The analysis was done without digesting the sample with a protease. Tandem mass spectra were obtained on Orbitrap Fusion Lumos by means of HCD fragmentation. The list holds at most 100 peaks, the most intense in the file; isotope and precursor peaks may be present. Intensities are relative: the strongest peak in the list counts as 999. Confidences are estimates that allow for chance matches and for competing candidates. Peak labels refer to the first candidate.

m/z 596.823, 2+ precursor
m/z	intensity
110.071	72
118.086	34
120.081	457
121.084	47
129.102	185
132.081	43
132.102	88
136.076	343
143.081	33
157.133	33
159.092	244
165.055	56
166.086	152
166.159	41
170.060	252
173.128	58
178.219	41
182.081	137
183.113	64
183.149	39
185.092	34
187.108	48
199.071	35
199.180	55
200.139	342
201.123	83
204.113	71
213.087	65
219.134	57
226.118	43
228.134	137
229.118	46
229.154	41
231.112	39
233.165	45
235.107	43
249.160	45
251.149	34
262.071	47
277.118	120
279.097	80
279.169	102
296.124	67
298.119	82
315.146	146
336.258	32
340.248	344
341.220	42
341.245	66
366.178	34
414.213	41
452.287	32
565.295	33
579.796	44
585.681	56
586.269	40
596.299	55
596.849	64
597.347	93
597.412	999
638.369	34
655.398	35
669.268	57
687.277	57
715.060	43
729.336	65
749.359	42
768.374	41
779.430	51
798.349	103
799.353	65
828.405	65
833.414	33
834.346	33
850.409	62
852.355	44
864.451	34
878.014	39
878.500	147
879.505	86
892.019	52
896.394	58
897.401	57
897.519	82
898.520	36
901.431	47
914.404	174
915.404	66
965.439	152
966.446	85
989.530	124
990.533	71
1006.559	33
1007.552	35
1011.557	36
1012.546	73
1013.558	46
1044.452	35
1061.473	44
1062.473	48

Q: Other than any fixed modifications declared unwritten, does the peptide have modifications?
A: The answer is no.

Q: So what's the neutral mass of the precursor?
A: Neutral mass: 1191.631 Da; formula: (m/z − 1.00728) × 2.

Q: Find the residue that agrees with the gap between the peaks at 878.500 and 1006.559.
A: Gap of 128.059 observed, consistent with residue mass 128.059 for glutamine (Q).

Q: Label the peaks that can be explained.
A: {"136.076": "immonium Y", "159.092": "immonium W", "182.081": "y1", "279.097": "y2-NH3", "296.124": "y2", "298.119": "b2-NH3", "315.146": "b2", "414.213": "b3", "638.369": "b5-NH3", "655.398": "b5", "779.430": "y6", "878.500": "y7", "879.505": "y7 13C", "897.519": "b7", "898.520": "b7 13C", "989.530": "y8-NH3", "990.533": "y8-NH3 13C", "1006.559": "y8", "1011.557": "b8"}

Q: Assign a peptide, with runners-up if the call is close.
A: WQVKLLENY
Confidence: 99%

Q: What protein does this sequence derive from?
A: tRNA (34-2'-O)-methyltransferase regulator WDR6 (WDR6, Q9NNW5), residues 262 to 270.